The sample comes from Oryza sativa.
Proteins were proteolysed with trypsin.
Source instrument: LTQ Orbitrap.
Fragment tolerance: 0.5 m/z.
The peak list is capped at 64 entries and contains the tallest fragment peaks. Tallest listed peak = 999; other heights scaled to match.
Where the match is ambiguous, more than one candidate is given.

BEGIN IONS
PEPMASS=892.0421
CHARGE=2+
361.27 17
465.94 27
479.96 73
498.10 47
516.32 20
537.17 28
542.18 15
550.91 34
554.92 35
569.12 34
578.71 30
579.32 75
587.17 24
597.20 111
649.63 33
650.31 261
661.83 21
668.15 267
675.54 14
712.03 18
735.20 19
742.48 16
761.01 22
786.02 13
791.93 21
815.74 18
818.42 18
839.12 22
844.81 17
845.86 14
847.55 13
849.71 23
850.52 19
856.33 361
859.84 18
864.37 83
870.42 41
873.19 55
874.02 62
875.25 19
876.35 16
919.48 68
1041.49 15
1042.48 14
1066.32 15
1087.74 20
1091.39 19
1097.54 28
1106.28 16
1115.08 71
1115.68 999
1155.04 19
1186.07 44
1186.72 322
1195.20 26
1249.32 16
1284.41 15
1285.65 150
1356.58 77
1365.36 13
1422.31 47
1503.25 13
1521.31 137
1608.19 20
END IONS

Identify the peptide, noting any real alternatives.
TVLLAVAPVTTQDLVSR
Probability correct: 99%

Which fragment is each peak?
b5 498.10 | a6 569.12 | b6-H2O 579.32 | b6 597.20 | b7-H2O 650.31 | b7 668.15 | y15 2+ 791.93 | b9 864.37 | y8 919.48 | y10-H2O 1097.54 | y10 1115.68 | y11 1186.72 | y12 1285.65 | y13 1356.58

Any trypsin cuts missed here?
Missed cleavages: none.

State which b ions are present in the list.
b5, b6, b7 and b9.

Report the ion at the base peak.
The peak at m/z 1115.68 is assigned to y10, which represents the last 10 residues (PVTTQDLVSR), charge 1+.

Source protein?
Transcription initiation factor IIF subunit alpha (LOC_Os10g10990, Q7G4R3), residues 476 to 492 (other genes whose proteins hold it: 1).